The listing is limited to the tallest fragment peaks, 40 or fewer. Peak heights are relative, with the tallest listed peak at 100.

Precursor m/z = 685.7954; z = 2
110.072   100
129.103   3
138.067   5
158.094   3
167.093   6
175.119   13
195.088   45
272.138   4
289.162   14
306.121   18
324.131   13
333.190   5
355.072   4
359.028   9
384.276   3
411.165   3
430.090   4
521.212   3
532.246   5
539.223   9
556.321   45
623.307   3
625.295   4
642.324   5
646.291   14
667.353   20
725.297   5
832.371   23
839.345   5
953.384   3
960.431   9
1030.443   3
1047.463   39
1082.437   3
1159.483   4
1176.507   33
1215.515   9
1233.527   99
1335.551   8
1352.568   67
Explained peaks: 175.12 = y1+; 289.16 = y2+; 532.25 = y4+; 646.29 = y5+; 832.37 = y6+; 960.43 = y7+; 1047.46 = y8+; 1176.51 = y9+; 1233.53 = y10+; 195.09 = b2+; 324.13 = b3+; 411.17 = b4+; 539.22 = b5+; 725.30 = b6+; 839.35 = b7+; 953.38 = b8+; 1082.44 = b9+; 158.09 = y1-NH3+; 272.14 = y2-NH3+; 1030.44 = y8-NH3+; 1159.48 = y9-NH3+; 1215.52 = y10-H2O+; 306.12 = b3-H2O+; 521.21 = b5-H2O+; 167.09 = a2+; 110.07 = immonium H
Best match: HGESQWNNENR
ID confidence: 99%
Other candidates: none
Modifications: none
Formula: C55H79N21O21
Monoisotopic mass: 1369.5759 Da
Explained intensity: 72%
Cleavages seen: 10 of 10
Observed mass: 1369.576 Da
Order not shown by the fragments: none

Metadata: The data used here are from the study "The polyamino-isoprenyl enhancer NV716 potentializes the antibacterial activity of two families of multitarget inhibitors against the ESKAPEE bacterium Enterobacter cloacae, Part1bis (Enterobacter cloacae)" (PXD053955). The sample was sourced from Enterobacter cloacae. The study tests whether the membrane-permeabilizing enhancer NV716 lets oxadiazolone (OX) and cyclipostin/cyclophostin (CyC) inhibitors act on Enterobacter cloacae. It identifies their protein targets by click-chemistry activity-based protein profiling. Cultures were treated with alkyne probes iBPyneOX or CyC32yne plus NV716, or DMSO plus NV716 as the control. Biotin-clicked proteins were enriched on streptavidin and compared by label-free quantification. Recorded for this sample: strain: ATCC 23355; material: cell lysate; extract: streptavidin enrichment of click-labelled proteins. Proteins were digested with trypsin. What were the spectra measured on? Q Exactive Plus. The software merged each recognised isotope cluster into one peak at charge 1.